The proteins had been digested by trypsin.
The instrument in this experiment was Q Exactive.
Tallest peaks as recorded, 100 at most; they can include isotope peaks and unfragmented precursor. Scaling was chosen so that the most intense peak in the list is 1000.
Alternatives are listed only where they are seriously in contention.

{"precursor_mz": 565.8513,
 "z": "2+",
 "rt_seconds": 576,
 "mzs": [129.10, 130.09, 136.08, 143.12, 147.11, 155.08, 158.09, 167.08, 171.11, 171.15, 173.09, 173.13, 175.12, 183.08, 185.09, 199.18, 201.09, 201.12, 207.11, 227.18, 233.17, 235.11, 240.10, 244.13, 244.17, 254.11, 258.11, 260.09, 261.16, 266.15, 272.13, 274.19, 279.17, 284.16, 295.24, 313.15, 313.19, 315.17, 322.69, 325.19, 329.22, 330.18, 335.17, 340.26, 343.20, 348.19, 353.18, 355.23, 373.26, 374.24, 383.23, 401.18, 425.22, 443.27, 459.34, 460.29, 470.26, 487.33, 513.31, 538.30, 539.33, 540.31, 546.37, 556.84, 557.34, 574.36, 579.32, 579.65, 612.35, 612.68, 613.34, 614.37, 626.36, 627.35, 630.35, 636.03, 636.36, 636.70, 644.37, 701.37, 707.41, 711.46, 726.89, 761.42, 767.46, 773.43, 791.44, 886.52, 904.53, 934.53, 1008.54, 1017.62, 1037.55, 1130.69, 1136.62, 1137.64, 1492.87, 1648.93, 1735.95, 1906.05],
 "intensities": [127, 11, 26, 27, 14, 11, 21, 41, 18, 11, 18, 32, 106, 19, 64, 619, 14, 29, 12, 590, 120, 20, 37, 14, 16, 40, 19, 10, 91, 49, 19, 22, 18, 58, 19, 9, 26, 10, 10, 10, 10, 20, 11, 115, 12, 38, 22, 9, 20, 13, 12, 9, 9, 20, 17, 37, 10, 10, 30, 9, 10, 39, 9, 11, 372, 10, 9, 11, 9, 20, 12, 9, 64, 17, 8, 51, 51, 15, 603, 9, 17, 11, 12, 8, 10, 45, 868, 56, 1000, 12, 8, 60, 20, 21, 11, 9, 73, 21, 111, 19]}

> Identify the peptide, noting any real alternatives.
LLLFSPSVVR [very high]

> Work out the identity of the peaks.
158.09  y(1)-NH3
167.08  internal SP-H2O
175.12  y(1)
185.09  internal SP
199.18  a(2)
207.11  internal FS-CO
227.18  b(2)
233.17  internal LF-CO
235.11  internal FS
254.11  internal SPS-H2O
261.16  internal LF
266.15  internal PSV-H2O
272.13  internal SPS
274.19  y(2)
279.17  y(5)^2+
284.16  internal PSV
322.69  y(6)^2+
330.18  internal LFS-H2O
340.26  b(3)
348.19  internal LFS
373.26  y(3)
374.24  internal LLF
383.23  internal PSVV
443.27  y(4)-NH3
459.34  a(4)
460.29  y(4)
487.33  b(4)
539.33  y(5)-H2O
540.31  y(5)-NH3
546.37  a(5)
556.84  p-H2O^2+
557.34  y(5)
574.36  b(5)
626.36  y(6)-H2O
627.35  y(6)-NH3
644.37  y(6)
773.43  y(7)-H2O
791.44  y(7)
886.52  y(8)-H2O
904.53  y(8)
1017.62  y(9)
1130.69  p

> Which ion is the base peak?
m/z 904.53 corresponds to y(8), i.e. the last 8 residues (LFSPSVVR), charge 1+.

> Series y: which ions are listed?
y1, y2, y3, y4, y5, y6, y7, y8 and y9.

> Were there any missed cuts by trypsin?
None were missed.